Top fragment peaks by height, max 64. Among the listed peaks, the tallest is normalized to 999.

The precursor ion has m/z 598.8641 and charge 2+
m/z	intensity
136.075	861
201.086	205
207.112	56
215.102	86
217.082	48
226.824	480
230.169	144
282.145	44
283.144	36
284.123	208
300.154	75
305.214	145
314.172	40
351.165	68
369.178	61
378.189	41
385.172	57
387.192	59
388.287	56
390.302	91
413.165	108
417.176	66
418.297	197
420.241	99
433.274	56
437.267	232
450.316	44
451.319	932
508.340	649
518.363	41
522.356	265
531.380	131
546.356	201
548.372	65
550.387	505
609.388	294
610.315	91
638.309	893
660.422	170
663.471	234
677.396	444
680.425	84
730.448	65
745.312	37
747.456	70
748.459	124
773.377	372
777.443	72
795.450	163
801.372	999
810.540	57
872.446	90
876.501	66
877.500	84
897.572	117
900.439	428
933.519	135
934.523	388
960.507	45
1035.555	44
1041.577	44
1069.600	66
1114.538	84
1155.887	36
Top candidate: EAVSFLVK[+304.2071]
Chance of being right: 0.99
Monoisotopic mass: 1195.7137 Da | Cleavages seen: 6 of 7 | Observed mass: 1195.714 Da
Peak assignments: 451.319 -> y1; 550.387 -> y2; 663.471 -> y3; 201.086 -> b2; 305.214 -> whole tag; 897.572 -> y5; 300.154 -> b3; 369.178 -> b4-H2O; 810.540 -> y4; 282.145 -> b3-H2O

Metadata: For digestion, trypsin was used. For these measurements the instrument was Orbitrap Fusion Lumos.